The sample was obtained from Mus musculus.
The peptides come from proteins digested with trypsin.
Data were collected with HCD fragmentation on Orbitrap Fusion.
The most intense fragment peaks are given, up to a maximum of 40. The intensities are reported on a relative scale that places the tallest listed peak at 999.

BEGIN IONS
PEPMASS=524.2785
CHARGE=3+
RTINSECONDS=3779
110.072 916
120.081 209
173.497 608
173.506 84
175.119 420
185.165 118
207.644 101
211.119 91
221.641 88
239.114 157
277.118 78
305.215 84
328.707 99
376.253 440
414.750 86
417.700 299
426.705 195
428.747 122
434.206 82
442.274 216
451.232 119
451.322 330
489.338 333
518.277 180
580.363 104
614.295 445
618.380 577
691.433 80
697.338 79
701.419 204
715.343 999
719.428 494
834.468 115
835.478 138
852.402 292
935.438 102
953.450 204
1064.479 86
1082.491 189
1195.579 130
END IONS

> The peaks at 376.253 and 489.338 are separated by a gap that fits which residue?
It works out to 113.085, which fits leucine or isoleucine (L/I) (residue mass 113.084).

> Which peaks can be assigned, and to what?
b3 = 618.380, b1 = 376.253, y1 = 175.119, b2 = 489.338, Imm-F = 120.081, y7 = 953.450, b4-64 = 701.419, y8 = 1082.491, precursor-18^3+ = 518.277, y9 = 1195.579, y3 = 451.232, y7-18 = 935.438, y8-18 = 1064.479, intact tag = 305.215, y3-17 = 434.206

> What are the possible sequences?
{"(+304.21)-ALEM(+15.99)LQNEFR": 0.98}

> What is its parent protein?
Protein FAM184B (Fam184b, Q0KK56), residues 635 to 644.

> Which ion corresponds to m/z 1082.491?
At m/z 1082.491 the ion is y8, which denotes the last 8 residues (EMLQNEFR), charge 1+.

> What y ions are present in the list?
y1, y3, y7, y8 and y9.

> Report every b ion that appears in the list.
b1, b2 and b3.